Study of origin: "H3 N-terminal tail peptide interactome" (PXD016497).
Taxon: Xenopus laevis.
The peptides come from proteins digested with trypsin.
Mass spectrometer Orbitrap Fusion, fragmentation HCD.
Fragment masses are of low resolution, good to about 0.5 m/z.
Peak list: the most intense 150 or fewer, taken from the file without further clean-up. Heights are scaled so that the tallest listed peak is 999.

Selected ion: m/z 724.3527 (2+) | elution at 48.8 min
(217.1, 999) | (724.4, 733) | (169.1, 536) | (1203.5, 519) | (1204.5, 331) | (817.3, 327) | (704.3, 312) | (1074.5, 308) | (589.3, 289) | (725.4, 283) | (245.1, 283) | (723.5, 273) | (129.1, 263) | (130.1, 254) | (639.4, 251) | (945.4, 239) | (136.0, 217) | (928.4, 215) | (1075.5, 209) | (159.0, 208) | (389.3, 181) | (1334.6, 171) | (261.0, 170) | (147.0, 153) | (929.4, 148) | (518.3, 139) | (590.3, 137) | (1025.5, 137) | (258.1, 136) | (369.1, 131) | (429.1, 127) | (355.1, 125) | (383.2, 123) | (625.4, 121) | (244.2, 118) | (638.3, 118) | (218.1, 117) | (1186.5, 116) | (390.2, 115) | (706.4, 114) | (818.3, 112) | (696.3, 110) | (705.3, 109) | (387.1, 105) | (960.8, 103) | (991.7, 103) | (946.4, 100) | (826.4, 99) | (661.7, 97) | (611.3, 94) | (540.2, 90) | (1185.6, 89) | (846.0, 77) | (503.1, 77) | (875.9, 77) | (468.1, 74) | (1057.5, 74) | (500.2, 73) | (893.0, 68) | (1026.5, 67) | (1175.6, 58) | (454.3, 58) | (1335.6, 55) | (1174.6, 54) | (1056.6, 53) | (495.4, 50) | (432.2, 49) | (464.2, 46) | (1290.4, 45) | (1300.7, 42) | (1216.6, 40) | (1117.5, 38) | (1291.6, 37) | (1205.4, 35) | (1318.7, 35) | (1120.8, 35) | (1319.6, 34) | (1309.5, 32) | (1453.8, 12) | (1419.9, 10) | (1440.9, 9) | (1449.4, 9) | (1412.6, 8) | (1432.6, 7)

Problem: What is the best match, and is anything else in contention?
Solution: IMEEQLDAELEK - 0.99

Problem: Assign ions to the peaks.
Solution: y1-H2O+ at 129.1, y1+ at 147.0, a2+ at 217.1, b2+ at 245.1, y2-H2O+ at 258.1, y3+ at 389.3, y8-H2O++ at 464.2, y4-H2O+ at 500.2, b4+ at 503.1, y4+ at 518.3, y5+ at 589.3, y5+ 13C at 590.3, y6+ at 704.3, y6+ 13C at 705.3, y7+ at 817.3, y7+ 13C at 818.3, y8+ at 945.4, y8+ 13C at 946.4, y9-H2O+ at 1056.6, y9-NH3+ at 1057.5, y9+ at 1074.5, y9+ 13C at 1075.5, y10-H2O+ at 1185.6, y10-NH3+ at 1186.5, y10+ at 1203.5, y10+ 13C at 1204.5, y11+ at 1334.6, y11+ 13C at 1335.6

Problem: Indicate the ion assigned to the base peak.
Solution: The ion observed at m/z 217.1 is a2+. It represents the first 2 residues (IM), charge 1+, minus CO.

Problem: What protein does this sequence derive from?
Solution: Thioredoxin domain-containing protein 9 (txndc9.L, Q7SYR8), residues 24 to 35 (other genes whose proteins hold it: 1).

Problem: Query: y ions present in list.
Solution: y1, y3, y4, y5, y6, y7, y8, y9, y10 and y11.

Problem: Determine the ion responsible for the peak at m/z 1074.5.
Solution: You are looking at y9+ at m/z 1074.5, which corresponds to the last 9 residues (EQLDAELEK), charge 1+.